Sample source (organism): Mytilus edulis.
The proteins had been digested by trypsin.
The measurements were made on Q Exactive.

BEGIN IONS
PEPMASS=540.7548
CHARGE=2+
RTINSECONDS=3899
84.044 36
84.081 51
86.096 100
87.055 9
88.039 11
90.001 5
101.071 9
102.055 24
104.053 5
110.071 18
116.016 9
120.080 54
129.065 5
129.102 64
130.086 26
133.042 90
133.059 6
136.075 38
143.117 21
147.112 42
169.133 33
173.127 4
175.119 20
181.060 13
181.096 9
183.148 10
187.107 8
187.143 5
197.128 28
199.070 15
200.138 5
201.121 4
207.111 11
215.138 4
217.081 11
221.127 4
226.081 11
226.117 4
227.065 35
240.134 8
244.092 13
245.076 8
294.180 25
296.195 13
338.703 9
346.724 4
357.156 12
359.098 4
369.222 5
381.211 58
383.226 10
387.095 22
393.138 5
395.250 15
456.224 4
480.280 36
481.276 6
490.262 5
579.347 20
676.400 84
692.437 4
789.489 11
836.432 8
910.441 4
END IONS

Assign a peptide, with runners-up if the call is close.
- EDC[+57.0215]PVVSFK | 99%

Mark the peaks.
147.112	y1
294.180	y2
381.211	y3
480.280	y4
579.347	y5
676.400	y6
338.703	y6++
836.432	y7
245.076	b2
129.102	y1-H2O
130.086	y1-NH3
227.065	b2-H2O
387.095	b3-H2O
102.055	a1
217.081	a2
296.195	internal PVV
357.156	internal C[+57.0215]PV
383.226	internal PVVS
456.224	internal C[+57.0215]PVV
84.044	imm E-H2O
84.081	imm K-NH3
88.039	imm D
120.080	imm F
133.042	imm C(cam)

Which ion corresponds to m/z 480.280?
Identity of m/z 480.280: y4 - the last 4 residues (VSFK), charge 1+.

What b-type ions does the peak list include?
b2.

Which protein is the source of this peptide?
prostaglandin-endoperoxide synthase (MEDL_6265, A0A8S3Q8R8), residues 559 to 567.

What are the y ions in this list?
y1, y2, y3, y4, y5, y6 and y7.